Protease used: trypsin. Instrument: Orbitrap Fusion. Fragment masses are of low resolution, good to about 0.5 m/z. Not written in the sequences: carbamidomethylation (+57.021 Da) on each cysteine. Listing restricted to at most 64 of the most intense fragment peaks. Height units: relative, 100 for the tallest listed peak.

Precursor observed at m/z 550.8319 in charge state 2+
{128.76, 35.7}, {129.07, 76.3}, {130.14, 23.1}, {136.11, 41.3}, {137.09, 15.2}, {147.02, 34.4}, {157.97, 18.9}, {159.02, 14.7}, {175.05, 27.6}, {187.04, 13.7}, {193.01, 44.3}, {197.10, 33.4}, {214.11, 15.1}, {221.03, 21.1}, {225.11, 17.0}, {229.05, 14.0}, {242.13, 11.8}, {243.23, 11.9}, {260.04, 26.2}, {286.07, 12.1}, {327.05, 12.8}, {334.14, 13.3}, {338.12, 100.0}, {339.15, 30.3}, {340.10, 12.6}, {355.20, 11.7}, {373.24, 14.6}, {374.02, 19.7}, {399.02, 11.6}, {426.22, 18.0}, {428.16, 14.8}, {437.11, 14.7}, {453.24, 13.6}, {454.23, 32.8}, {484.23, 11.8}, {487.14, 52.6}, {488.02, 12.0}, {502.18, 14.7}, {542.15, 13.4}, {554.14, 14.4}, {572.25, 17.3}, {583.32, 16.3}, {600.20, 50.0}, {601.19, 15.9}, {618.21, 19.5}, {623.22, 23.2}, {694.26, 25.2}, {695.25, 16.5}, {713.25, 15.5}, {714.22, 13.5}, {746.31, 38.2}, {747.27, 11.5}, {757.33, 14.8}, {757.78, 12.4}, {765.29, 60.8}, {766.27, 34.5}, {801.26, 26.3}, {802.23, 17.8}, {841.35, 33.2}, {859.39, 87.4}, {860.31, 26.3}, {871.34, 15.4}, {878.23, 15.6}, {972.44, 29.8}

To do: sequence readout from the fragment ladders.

The precursor sits at m/z 550.8319 with charge 2+, so the neutral mass is 1099.649 Da.

The y-ion series, read from the C-terminus, with a start of 19.018 (water plus a proton):
y1 147.02: +128.00 = K/Q
y2 260.04: +113.02 = L/I
y3 373.24: +113.20 = L/I
y4 502.18: +128.94 = E
y6 746.31: +244.13 = a gap that could be D + E, or F + P, or L/I + M, or M(+15.99) + P
y7 859.39: +113.08 = L/I
y8 972.44: +113.05 = L/I
MH+ exceeds the last y ion by 128.22, corresponding to K/Q

The b ions, taken from the N-terminus, build up from a proton (1.007):
b2 242.13: +241.12 = a gap that could be K/Q + L/I
b3 355.20: +113.07 = L/I
b(n) 841.35: +486.15 = a gap that this step does not resolve
Gap from the last b ion to MH+ - H2O: 241.30 = a gap that could be K/Q + L/I

So far the sequence reads (K/Q)LL(244.13 Da)ELL(K/Q), with masses in place of the unread parts. Each L may be isoleucine.

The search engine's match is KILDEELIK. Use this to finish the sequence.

DE accounts for the 244.13 gap (calc. 244.070).
Whole peptide: calculated 1099.649 Da, measured 1099.649.

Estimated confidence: secure
Annotation: b3-NH3+ at 338.12, y7+ at 859.39, y1-H2O+ at 129.07, y8++ at 487.14, y6+ at 746.31, y1+ at 147.02, b7+ at 841.35, y8+ at 972.44, y7+ 13C at 860.31, y2+ at 260.04, b2-NH3+ at 225.11, a2+ at 214.11, y4+ at 502.18, y3+ at 373.24, b4-NH3+ at 453.24, y4-H2O+ at 484.23, b2+ at 242.13, b3+ at 355.20, y6+ 13C at 747.27